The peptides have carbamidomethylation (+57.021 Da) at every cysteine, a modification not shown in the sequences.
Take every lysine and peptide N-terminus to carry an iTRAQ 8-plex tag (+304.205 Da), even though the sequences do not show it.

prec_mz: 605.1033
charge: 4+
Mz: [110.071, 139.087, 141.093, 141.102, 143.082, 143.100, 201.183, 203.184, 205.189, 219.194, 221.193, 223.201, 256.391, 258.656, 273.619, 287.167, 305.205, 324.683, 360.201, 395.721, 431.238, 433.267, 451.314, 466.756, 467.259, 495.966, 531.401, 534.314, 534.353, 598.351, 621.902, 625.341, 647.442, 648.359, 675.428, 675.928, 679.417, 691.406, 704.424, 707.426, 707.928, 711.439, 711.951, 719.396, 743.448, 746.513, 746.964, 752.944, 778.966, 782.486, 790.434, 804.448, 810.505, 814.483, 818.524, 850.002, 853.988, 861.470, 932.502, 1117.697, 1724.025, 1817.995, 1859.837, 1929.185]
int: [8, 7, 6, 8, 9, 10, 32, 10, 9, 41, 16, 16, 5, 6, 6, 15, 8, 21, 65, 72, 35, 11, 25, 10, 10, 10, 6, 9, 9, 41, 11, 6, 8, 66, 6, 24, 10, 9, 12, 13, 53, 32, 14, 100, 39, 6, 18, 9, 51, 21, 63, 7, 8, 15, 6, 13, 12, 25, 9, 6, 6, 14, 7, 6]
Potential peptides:
  GATGGAAAAAGDKVIM(ox)K [near certain]
PTMs: oxidation on M16
Molecular formula: C83[13C]21H181N28[15N]3O31S
Monoisotopic mass: 2416.3876 Da
Mass error: -1.5 ppm
Matched intensity: 59%
Bond coverage: 14 of 16
Precursor neutral mass: 2416.384 Da
Matched peaks: 143.082 = internal AA | 433.267 = b2 | 451.314 = y1 | 495.966 = y8³⁺ | 534.314 = b3 | 534.353 = y2-CH4SO | 598.351 = y2 | 621.902 = y5²⁺ | 647.442 = y3-CH4SO | 648.359 = b5 | 675.928 = y7-CH4SO²⁺ | 679.417 = y6²⁺ | 691.406 = a6 | 704.424 = internal GDKV | 707.928 = y7²⁺ | 711.439 = y3 | 719.396 = b6 | 743.448 = y8²⁺ | 746.513 = y4-CH4SO | 746.964 = y9-CH4SO²⁺ | 778.966 = y9²⁺ | 782.486 = y10-CH4SO²⁺ | 790.434 = b7 | 804.448 = b13²⁺ | 810.505 = y4 | 814.483 = y10²⁺ | 850.002 = y11²⁺ | 853.988 = b14²⁺ | 861.470 = b8 | 932.502 = b9

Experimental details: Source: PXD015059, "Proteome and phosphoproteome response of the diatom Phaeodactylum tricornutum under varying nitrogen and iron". Species sampled: Phaeodactylum tricornutum. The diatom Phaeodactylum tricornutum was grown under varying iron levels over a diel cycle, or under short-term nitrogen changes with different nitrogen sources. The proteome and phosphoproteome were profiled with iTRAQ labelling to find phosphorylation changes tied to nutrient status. Recorded for this sample: material: cells; fraction: fraction 3. Measured on LTQ Orbitrap Velos.